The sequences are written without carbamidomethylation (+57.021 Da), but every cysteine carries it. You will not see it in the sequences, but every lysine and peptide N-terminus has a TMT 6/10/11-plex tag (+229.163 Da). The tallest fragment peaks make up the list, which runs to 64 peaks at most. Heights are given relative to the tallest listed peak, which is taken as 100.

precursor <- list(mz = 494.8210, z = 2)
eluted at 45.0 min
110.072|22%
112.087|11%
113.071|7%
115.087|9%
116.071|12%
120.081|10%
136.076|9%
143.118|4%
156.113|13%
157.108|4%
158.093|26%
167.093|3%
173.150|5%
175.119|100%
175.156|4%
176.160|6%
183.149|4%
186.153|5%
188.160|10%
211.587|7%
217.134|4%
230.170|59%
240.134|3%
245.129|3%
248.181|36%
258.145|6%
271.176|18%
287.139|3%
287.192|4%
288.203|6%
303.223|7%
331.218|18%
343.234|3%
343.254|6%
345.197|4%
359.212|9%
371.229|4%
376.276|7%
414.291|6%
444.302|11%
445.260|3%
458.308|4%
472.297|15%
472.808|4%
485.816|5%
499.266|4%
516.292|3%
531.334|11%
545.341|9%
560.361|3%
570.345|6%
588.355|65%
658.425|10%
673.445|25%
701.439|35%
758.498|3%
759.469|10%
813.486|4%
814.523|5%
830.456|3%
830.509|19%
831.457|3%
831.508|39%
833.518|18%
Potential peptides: {"TLSGILR": "very high"}
Mods: only the fixed ones
Chemical formula: C41[13C]4H82N11[15N]O12
Measured neutral mass: 987.627 Da
Order not fixed by the main ion series: none
Matched peaks: 175.12 [y1] | 588.36 [b4] | 230.17 [tag ion] | 701.44 [b5] | 158.09 [y1-17] | 673.45 [a5] | 271.18 [y2-17] | 331.22 [b1] | 112.09 [imm. R-17] | 531.33 [b3] | 444.30 [b2] | 658.43 [y6] | 545.34 [y5] | 303.22 [a1] | 570.35 [b4-18] | 288.20 [y2] | 258.15 [internal LSG] | 485.82 [p-18^2] | 814.52 [b6] | 157.11 [y1-18] | 458.31 [y4] | 371.23 [internal LSGI] | 560.36 [a4] | 240.13 [internal LSG-18]

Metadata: The specimen is from Synechococcus elongatus PCC 7942 = FACHB-805. The sample: strain: PCC 7942. Enzymatic digestion was performed using trypsin. Spectrometer: Q Exactive HF.